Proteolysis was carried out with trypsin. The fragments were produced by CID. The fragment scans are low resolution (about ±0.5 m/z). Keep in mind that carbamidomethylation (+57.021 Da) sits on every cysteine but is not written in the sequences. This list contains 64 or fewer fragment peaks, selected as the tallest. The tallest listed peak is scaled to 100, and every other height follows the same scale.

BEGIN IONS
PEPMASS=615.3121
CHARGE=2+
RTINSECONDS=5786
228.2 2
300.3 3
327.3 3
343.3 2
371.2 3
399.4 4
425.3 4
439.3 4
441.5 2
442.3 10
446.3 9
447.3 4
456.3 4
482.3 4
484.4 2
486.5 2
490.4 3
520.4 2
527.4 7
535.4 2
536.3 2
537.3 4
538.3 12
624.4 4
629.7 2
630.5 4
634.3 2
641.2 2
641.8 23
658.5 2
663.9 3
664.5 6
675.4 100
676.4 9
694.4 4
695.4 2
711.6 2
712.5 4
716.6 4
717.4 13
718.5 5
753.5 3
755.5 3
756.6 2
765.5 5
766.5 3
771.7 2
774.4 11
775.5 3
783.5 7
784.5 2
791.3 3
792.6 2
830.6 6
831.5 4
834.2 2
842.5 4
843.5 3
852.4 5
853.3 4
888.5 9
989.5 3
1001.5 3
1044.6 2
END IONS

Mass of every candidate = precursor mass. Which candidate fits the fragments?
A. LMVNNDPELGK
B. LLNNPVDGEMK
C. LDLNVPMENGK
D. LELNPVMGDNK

Candidate C. Looking at matched b and y ions, we get 3 for A, 2 for B, 7 for C and 0 for D.

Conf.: very strong, 99%
What each peak is: y6 (675.4) | b5-NH3 (538.3) | y7 (774.4) | y6 isotope (676.4) | y8 (888.5) | a5 (527.4) | b7 (783.5) | b7-H2O (765.5) | b4 (456.3) | b5-H2O (537.3) | y4 (447.3) | b4-NH3 (439.3) | a6 (624.4) | y9 (1001.5) | y3-H2O (300.3) | y7 isotope (775.5) | a7 (755.5) | b7 isotope (784.5) | y6-NH3 (658.5)